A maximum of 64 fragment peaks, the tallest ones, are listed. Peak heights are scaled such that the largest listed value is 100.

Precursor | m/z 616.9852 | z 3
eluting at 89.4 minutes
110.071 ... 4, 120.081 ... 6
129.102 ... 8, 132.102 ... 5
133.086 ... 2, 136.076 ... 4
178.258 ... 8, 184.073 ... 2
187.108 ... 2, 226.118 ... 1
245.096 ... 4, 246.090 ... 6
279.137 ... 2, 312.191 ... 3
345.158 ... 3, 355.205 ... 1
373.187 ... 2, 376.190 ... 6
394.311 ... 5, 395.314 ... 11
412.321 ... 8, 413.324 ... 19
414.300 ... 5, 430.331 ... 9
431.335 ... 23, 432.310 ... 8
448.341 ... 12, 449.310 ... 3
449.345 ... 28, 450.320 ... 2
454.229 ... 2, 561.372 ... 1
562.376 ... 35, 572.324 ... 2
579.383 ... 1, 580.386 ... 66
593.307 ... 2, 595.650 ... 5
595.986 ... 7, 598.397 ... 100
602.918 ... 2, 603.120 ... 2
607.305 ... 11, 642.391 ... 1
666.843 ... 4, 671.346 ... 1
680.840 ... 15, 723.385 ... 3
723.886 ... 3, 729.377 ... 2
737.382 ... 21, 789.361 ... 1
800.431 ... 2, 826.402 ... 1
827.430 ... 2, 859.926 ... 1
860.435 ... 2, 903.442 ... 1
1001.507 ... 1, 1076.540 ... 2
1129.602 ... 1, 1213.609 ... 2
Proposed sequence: MNVKVLDFEHFLPM[Oxidation]L (0.99)
Mods: oxidation on M14
Molecular formula: C86H133N19O22S2
Calculated monoisotopic mass: 1847.9314 Da
Matched intensity: 20%
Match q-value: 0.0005
Protein match: Myosin light polypeptide 6 (MYL6, P60660)
Position in protein: 60-74
Residues the ladder does not order: M1-N2, K4-V5, L6-D7, F8-E9
Ion assignments:
mz,ion
132.102,y1
279.137,y2
376.190,y3
246.090,b2
345.158,b3
572.324,b5
800.431,b7
1076.540,b9
1213.609,b10
607.305,b10 2+
680.840,b11 2+
737.382,b12 2+
312.191,y3-CH4SO
595.650,prec-CH4SO 3+
110.071,immonium H
120.081,immonium F
595.986,prec-CH4SO 3+ 13C

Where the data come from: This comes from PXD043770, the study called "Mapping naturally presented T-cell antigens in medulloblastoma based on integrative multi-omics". Organism: Homo sapiens. Measurement was carried out with no protease digestion. Run on Orbitrap Fusion Lumos, fragmented with HCD.